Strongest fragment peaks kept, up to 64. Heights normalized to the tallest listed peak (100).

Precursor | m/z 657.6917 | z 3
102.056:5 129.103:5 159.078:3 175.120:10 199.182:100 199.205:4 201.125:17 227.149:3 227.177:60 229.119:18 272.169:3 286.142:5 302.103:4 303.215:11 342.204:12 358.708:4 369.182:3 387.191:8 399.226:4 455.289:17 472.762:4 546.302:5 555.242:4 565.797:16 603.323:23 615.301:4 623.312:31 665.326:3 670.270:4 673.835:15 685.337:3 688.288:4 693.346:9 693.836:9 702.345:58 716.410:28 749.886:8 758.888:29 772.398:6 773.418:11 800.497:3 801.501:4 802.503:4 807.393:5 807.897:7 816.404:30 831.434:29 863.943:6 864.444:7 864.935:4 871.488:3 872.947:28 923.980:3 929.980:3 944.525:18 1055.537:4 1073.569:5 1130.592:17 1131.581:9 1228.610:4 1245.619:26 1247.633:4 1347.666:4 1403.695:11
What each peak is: 199.182: a2, 227.177: b2, 702.345: y13(2+), 623.312: y11(2+), 816.404: y15(2+), 758.888: y14(2+), 831.434: y7, 716.410: y6, 872.947: y16(2+), 1245.619: y11, 603.323: y5, 229.119: internal ID, 944.525: y8, 455.289: b4, 201.125: internal ID-28, 1130.592: y10, 565.797: y10(2+), 673.835: y12(2+), 342.204: internal IID, 1403.695: y13, 303.215: y2, 175.120: y1, 693.346: y13-18(2+), 693.836: y13-17(2+), 749.886: y14-18(2+), 387.191: internal DIGT, 864.444: y16-18(2+)+i, 807.897: y15-17(2+), 863.943: y16-18(2+), 102.056: Imm-E, 807.393: y15-18(2+), 546.302: y4, 286.142: internal DIG, 1073.569: y9, 358.708: y6(2+), 399.226: internal IDIG, 472.762: y8(2+), 665.326: y12-17(2+), 159.078: internal GT
Leading candidate: LIIDIGTN[Deamidated]GEIDLGNEKR, 0.99
Mods: deamidation on N8 | Elemental formula: C84H143N23O31 | Monoisotopic mass: 1970.0320 Da | Precursor mass error: +10.8 ppm | Explained intensity: 87% | Backbone bonds with an ion: 15 of 17 | Source protein: Uncharacterized 2Fe-2 and 4Fe-4S clusters-containing protein, contains DUF4445 domain (SAMN02745219_02136, A0A1M6HWW1) | Measured neutral mass: 1970.053 Da

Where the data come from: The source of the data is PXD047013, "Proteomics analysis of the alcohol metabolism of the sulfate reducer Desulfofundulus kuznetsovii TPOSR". The material is from Desulfofundulus sp. TPOSR. Conditions of this sample: strain: TPOSR (DSM 110707); genome: GCF_011393055.1; material: cells; treatment: methanol (20 mM) as electron donor; time: mid-exponential phase. Proteolysis was carried out with trypsin. Acquisition: HCD on Orbitrap Exploris 480.